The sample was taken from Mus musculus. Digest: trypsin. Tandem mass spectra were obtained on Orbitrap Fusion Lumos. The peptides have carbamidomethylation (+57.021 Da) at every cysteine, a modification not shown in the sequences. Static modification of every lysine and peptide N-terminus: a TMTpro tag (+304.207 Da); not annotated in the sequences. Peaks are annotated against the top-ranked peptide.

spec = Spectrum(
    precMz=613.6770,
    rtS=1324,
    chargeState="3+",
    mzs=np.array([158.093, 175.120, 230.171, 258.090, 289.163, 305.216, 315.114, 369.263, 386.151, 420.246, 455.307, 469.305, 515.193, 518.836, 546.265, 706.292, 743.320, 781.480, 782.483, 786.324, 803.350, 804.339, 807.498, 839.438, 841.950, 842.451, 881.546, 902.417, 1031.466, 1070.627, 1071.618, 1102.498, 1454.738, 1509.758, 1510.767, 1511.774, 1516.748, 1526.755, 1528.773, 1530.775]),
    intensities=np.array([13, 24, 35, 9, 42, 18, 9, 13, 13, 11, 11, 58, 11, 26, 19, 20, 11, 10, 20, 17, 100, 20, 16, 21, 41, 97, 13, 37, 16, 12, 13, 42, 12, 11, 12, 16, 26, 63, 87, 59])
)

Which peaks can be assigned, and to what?
175.120 -> y1+ | 289.163 -> y3+ | 546.265 -> y6+ | 706.292 -> y7+ | 803.350 -> y8+ | 902.417 -> y9+ | 1031.466 -> y10+ | 1102.498 -> y11+ | 369.263 -> b1++ | 469.305 -> b3++ | 518.836 -> b4++ | 158.093 -> y1-NH3+ | 786.324 -> y8-NH3+ | 315.114 -> int PCG | 386.151 -> int PCGA | 515.193 -> int PCGAE | 305.216 -> whole tag

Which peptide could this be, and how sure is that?
KAEVPCGAEGGR (confidence 99%)

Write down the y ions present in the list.
y1, y3, y6, y7, y8, y9, y10 and y11.

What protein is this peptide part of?
Coiled-coil domain-containing protein 177 (Ccdc177, Q3UHB8), residues 51 to 62.